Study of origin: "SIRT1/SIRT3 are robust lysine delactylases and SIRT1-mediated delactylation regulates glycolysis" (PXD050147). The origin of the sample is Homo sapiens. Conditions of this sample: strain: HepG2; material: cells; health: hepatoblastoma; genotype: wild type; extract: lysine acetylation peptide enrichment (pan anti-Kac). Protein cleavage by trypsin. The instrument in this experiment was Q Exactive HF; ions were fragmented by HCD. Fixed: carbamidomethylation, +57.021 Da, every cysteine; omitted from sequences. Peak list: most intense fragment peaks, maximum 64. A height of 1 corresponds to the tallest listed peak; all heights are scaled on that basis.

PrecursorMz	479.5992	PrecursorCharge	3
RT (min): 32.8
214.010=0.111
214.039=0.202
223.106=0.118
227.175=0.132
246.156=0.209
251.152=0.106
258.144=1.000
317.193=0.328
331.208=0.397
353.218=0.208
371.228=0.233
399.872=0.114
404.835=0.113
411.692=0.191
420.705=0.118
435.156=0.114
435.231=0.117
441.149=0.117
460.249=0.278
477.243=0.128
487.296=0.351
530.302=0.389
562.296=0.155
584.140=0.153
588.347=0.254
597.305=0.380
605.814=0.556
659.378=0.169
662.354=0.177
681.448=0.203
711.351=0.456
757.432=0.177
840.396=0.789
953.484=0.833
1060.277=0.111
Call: IISK[Acetyl]IENHEGVR
Certainty: secure
Elemental formula: C62H105N19O20; Monoisotopic mass: 1435.7783 Da; Backbone bonds with an ion: 9 of 11; Taxon: Homo sapiens
Peaks accounted for: y3 (331.208), y4 (460.249), y5 (597.305), y6 (711.351), y7 (840.396), y7^2+ (420.705), y8 (953.484), y8^2+ (477.243), y9^2+ (562.296), y10^2+ (605.814), y11^2+ (662.354), b2 (227.175), y7-H2O^2+ (411.692), internal SK[Acetyl] (258.144), internal ISK[Acetyl]-H2O (353.218), internal ISK[Acetyl] (371.228)